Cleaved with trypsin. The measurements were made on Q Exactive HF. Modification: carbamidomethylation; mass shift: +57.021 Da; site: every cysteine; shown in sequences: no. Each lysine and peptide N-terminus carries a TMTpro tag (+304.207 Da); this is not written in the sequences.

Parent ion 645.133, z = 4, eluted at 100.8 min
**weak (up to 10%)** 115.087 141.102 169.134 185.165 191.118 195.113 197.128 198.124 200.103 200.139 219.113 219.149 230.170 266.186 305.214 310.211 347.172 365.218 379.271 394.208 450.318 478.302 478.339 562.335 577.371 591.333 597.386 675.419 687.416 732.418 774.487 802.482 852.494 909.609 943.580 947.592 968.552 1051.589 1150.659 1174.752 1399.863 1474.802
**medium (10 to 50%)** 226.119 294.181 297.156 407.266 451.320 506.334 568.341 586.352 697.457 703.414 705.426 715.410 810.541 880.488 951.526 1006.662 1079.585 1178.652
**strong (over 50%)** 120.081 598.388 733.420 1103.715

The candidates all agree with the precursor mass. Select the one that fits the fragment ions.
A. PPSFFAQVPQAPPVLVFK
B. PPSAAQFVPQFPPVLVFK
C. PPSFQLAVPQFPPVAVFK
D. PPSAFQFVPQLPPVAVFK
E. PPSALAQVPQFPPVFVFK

Answer A: PPSFFAQVPQAPPVLVFK.

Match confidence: 0.99
Peak labels: 120.081 Imm-F, 733.420 b4+, 598.388 y2+, 1103.715 y7+, 880.488 b5+, 1178.652 b8+, 951.526 b6+, 451.320 y1+, 1079.585 b7+, 697.457 y3+, 715.410 b4-H2O+, 297.156 internal PQA, 586.352 b3+, 407.266 internal PPVL, 226.119 internal PQ, 1006.662 y6+, 810.541 y4+, 568.341 b3-H2O+, 294.181 internal PPV, 506.334 internal PPVLV, 705.426 a4+, 200.103 internal AQ, 1474.802 b11+, 852.494 a5+, 1174.752 y8+, 1399.863 y10+, 305.214 cleaved tag, 347.172 internal FAQ, 219.113 internal FA, 394.208 internal PQAP, 909.609 y5+, 1051.589 a7+, 197.128 internal VP, 310.211 internal PVL, 169.134 internal VP-CO, 198.124 internal PQ-CO, 1150.659 a8+, 191.118 internal FA-CO, 195.113 internal PP, 365.218 internal APPV